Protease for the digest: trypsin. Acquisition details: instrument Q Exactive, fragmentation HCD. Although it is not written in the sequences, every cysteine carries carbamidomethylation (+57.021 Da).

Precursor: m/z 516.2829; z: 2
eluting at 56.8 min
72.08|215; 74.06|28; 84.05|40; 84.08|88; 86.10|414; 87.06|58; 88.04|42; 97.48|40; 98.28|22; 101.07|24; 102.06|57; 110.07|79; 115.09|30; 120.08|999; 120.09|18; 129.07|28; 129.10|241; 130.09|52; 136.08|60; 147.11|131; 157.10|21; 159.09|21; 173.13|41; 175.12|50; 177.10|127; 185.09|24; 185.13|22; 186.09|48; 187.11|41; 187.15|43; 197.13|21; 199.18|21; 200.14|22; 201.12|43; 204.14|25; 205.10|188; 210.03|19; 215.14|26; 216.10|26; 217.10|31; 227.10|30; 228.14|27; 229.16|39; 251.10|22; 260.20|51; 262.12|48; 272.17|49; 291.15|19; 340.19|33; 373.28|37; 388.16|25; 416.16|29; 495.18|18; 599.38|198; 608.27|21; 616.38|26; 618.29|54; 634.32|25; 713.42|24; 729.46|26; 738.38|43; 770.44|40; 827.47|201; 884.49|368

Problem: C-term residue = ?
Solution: Lysine [K].

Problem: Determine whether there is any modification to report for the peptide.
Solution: No modifications to list.

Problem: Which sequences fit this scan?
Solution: FGGGNPELLK (secure)

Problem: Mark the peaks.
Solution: 84.05 (imm E-H2O) | 84.08 (imm K-NH3) | 86.10 (imm L/I) | 87.06 (imm N) | 102.06 (imm E) | 120.08 (imm F) | 129.10 (y1-H2O) | 130.09 (y1-NH3) | 147.11 (y1) | 177.10 (a2) | 205.10 (b2) | 227.10 (internal PE) | 260.20 (y2) | 262.12 (b3) | 340.19 (internal PEL) | 373.28 (y3) | 416.16 (b5-NH3) | 599.38 (y5) | 713.42 (y6) | 770.44 (y7) | 827.47 (y8) | 884.49 (y9)

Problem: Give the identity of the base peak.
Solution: The signal at m/z 120.08 is annotated imm F: the immonium ion of phenylalanine.